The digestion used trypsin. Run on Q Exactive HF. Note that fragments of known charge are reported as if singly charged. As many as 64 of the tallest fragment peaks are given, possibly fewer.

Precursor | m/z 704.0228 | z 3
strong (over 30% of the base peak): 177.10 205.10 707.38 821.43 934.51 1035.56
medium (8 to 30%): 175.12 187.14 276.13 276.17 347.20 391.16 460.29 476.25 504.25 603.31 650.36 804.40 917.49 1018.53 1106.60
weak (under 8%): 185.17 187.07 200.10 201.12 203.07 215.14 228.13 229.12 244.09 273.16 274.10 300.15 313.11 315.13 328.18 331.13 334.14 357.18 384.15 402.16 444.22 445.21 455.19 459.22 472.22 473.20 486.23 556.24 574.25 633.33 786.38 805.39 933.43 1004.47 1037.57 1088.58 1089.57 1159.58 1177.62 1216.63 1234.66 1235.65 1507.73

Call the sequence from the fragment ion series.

With a charge of 3+, the precursor at m/z 704.0228 amounts to 2109.047 Da as a neutral molecule.

y-ion series, C-terminus onward, starting at 19.018 (water plus a proton):
y1 175.12: +156.10 = R
y2 276.17: +101.05 = T
y3 347.20: +71.03 = A
y4 460.29: +113.09 = L/I
y5 650.36: +190.07 = W(+3.99)
y6 707.38: +57.02 = G
y7 821.43: +114.05 = N
y8 934.51: +113.08 = L/I
y9 1035.56: +101.05 = T
y10 1106.60: +71.04 = A
Last y ion to whole peptide (MH+): 1003.45 = residues left unassigned

b series, reading in from the N-terminus, initial value a proton (1.007):
b2 205.10: +204.09 = possibly F + G (order not shown)
b3 276.13: +71.03 = A
b4 391.16: +115.03 = D
b5 504.25: +113.09 = L/I
b6 603.31: +99.06 = V
b 933.43: +330.12 = residues left unassigned
b 1004.47: +71.04 = A

What the steps support is [204.09 Da]ADLV[330.12 Da]AATLNGW[+3.9949]LATR; they leave the rest open. Leu and Ile weigh the same, so both are written L.

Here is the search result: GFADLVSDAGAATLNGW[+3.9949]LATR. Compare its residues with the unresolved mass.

The gap of 204.09 is GF, calculated 204.090.
The gap of 330.12 is SDAG, calculated 330.118.
Total: 2109.049 Da calculated, 2109.047 Da from the precursor.

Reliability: good
Identified fragments: 175.12 [y1] | 177.10 [a2] | 187.07 [int. AD] | 187.14 [int. TL-CO] | 200.10 [int. AGA] | 201.12 [int. DL-CO] | 203.07 [int. SD] | 205.10 [b2] | 215.14 [int. TL] | 228.13 [int. LN] | 229.12 [int. DL] | 244.09 [int. DAG] | 274.10 [int. SDA] | 276.13 [b3] | 276.17 [y2] | 300.15 [int. ADL] | 315.13 [int. DAGA] | 328.18 [int. DLV] | 331.13 [int. SDAG] | 334.14 [int. FAD] | 347.20 [y3] | 391.16 [b4] | 460.29 [y4] | 476.25 [a5] | 486.23 [b5-H2O] | 504.25 [b5] | 603.31 [b6] | 633.33 [y5-NH3] | 650.36 [y5] | 707.38 [y6] | 804.40 [y7-NH3] | 821.43 [y7] | 917.49 [y8-NH3] | 933.43 [b10] | 934.51 [y8] | 1004.47 [b11] | 1018.53 [y9-NH3] | 1035.56 [y9] | 1088.58 [y10-H2O] | 1089.57 [y10-NH3] | 1106.60 [y10] | 1216.63 [y12-H2O]